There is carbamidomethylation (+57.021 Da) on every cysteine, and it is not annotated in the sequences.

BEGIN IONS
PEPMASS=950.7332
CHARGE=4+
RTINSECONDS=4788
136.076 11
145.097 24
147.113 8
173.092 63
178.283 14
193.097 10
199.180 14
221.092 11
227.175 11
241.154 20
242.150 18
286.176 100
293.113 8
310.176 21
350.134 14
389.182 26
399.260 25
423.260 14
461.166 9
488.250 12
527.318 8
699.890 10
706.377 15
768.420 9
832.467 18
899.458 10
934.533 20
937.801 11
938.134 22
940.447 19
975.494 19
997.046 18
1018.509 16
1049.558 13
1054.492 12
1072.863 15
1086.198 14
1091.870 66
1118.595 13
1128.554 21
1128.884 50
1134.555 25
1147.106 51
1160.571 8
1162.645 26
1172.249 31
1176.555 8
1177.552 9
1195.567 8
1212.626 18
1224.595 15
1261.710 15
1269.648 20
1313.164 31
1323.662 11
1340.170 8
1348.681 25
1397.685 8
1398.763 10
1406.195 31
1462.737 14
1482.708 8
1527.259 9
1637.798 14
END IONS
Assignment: TAILQGYELDASNMGGWTLDKHHVLDVQNGILYK
Est. probability: 0.99
Could also be: nothing close
Chemical formula: C170H263N45O52S; Monoisotopic mass: 3798.9039 Da; Matched intensity: 76%; Bonds covered: 25 of 33; Species: Homo sapiens; Precursor neutral mass: 3798.904 Da; Order not shown by the fragments: T1-A2, G16-W17, T18-D20, V27-I31
Peak annotations:
136.076,imm. Y
145.097,a2
147.113,y1
173.092,b2
193.097,int(GY-CO)
199.180,int(IL-CO)
221.092,int(GY)
227.175,int(IL)
242.150,int(LQ)
286.176,b3
293.113,int(YE)
310.176,y2
350.134,int(GYE)
399.260,b4
423.260,y3
527.318,b5
699.890,y12²⁺
768.420,y13²⁺
832.467,y14²⁺
899.458,y24³⁺
934.533,y8
937.801,y25³⁺
938.134,y25³⁺ iso1
975.494,y26³⁺
997.046,y17²⁺
1018.509,y27³⁺
1049.558,y9
1072.863,y28³⁺
1091.870,y29³⁺
1118.595,y19²⁺
1134.555,y30³⁺
1147.106,y20²⁺
1162.645,y10
1172.249,y31³⁺
1212.626,y21²⁺
1261.710,y11
1269.648,y22²⁺
1313.164,y23²⁺
1340.170,y24-NH3²⁺
1348.681,y24²⁺
1397.685,y25-NH3²⁺
1398.763,y12
1406.195,y25²⁺
1462.737,y26²⁺
1527.259,y27²⁺

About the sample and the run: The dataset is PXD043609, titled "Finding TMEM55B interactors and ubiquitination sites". Source species: Homo sapiens. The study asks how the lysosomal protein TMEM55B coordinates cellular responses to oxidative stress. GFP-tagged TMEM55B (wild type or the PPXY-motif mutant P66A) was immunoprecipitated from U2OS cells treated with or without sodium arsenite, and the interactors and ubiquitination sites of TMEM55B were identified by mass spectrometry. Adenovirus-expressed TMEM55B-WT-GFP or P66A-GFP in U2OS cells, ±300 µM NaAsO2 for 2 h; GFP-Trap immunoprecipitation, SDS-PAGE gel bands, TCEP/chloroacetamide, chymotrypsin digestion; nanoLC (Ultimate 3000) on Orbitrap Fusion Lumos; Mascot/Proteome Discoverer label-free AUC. Instrument: Orbitrap Fusion Lumos (fragmentation by HCD).